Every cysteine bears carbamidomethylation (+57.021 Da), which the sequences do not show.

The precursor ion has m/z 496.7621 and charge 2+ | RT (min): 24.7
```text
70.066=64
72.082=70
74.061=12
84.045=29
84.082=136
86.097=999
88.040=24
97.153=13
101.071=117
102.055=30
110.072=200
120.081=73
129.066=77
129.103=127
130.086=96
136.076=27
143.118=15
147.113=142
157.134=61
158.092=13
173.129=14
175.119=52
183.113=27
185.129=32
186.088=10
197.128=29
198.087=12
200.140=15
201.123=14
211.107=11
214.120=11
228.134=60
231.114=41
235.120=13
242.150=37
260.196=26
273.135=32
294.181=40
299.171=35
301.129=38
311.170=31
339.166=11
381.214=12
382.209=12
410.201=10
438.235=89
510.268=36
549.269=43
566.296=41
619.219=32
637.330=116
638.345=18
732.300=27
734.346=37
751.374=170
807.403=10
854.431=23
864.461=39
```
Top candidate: GALNAQGSFK
Probability correct: 0.99
PTMs: none
Calculated mass: 991.5087 Da
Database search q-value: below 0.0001
Organism: Paracoccus denitrificans
Residues whose order the peaks leave open: G1-A2
Fragment matches:
* 147.113 = y1
* 294.181 = y2
* 381.214 = y3
* 438.235 = y4
* 566.296 = y5
* 637.330 = y6
* 751.374 = y7
* 864.461 = y8
* 129.066 = b2
* 242.150 = b3
* 129.103 = y1-H2O
* 130.086 = y1-NH3
* 549.269 = y5-NH3
* 734.346 = y7-NH3
* 339.166 = b4-NH3
* 410.201 = b5-NH3
* 101.071 = a2
* 157.134 = int(AL-CO)
* 158.092 = int(NA-CO)
* 185.129 = int(AL)
* 186.088 = int(NA)
* 200.140 = int(LN-CO)
* 228.134 = int(LN)
* 299.171 = int(ALN)
* 84.045 = imm(Q-NH3)
* 84.082 = imm(K-NH3)
* 86.097 = imm(L/I)
* 120.081 = imm(F)

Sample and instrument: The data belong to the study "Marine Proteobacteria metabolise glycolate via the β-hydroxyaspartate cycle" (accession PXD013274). The sample was sourced from Paracoccus denitrificans PD1222. Proteins were subjected to digestion with trypsin. Note that the instrument was Q Exactive.